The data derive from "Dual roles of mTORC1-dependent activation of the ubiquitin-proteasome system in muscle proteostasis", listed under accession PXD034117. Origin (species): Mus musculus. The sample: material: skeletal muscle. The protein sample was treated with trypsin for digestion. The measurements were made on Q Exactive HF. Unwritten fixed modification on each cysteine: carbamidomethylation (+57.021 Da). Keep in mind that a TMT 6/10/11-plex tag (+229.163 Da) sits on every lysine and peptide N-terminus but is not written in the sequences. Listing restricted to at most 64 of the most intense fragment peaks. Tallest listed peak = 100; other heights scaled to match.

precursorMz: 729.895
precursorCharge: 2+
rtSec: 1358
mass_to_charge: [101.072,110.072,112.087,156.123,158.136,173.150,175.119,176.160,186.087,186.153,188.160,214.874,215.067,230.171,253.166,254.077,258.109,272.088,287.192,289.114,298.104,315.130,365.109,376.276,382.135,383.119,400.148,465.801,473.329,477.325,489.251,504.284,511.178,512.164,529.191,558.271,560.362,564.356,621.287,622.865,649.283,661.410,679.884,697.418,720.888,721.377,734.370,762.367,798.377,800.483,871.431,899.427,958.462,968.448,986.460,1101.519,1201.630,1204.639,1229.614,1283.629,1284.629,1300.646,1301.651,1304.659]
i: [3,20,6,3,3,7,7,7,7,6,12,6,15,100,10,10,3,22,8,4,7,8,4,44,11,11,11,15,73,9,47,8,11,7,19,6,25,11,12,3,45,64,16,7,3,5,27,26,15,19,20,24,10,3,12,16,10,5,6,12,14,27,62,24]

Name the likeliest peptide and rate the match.
GSDCLHSPK
Estimated confidence: 99%

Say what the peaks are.
- intact tag, 230.17
- y2, 473.33
- b3, 489.25
- b4, 649.28
- y1, 376.28
- a5, 734.37
- b5, 762.37
- y3, 560.36
- b6, 899.43
- a6, 871.43
- imm(H), 110.07
- a4, 621.29
- b7, 986.46
- a7, 958.46
- b1, 287.19
- y4, 697.42
- precursor-NH3 2+, 721.38
- b7-H2O, 968.45
- precursor-H2O 2+, 720.89

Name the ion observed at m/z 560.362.
m/z 560.362 is assigned as y3, that is, the last 3 residues (SPK), charge 1+.

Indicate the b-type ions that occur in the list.
b1, b3, b4, b5, b6 and b7.

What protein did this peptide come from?
Nascent polypeptide-associated complex subunit alpha, muscle-specific form (Naca, P70670), residues 1863 to 1871.